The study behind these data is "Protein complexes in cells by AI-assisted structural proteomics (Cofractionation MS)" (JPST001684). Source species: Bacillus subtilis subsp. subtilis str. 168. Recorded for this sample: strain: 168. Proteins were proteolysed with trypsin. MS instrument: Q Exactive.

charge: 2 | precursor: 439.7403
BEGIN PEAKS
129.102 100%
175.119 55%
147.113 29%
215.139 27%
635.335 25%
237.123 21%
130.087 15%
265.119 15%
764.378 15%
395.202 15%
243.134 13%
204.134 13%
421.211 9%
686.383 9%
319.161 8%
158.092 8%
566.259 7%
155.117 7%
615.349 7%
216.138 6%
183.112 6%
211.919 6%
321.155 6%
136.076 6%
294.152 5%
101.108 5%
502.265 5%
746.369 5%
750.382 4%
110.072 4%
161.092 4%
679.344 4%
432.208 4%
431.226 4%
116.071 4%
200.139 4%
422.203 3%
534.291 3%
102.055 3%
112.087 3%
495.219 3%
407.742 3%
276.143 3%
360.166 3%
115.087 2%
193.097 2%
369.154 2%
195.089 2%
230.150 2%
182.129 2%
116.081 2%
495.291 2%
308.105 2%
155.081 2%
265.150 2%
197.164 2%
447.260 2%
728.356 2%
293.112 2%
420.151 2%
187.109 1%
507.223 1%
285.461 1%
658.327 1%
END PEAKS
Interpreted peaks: 147.11 (y1+), 294.15 (y2+), 495.22 (y4+), 566.26 (y5+), 679.34 (y6+), 750.38 (y7+), 200.14 (b2+), 129.10 (y1-H2O+), 130.09 (y1-NH3+), 230.15 (y2-CH4SO+), 502.27 (y5-CH4SO+), 615.35 (y6-CH4SO+), 686.38 (y7-CH4SO+), 182.13 (b2-H2O+), 183.11 (b2-NH3+), 101.11 (a1+), 407.74 (precursor-CH4SO++), 431.23 (precursor-NH3++)
Proposed sequence: KAIASNM[Oxidation]K [99%]
Modifications: oxidation on M7 | Molecular formula: C36H67N11O12S | Error: -3.5 ppm | Source protein: Lipoamide acyltransferase component of branched-chain alpha-keto acid dehydrogenase complex (bfmBB, P37942) | Residues: 204-211 | Organism: Bacillus subtilis | Precursor neutral mass: 877.466 Da | Stretches of unproven order: S5-N6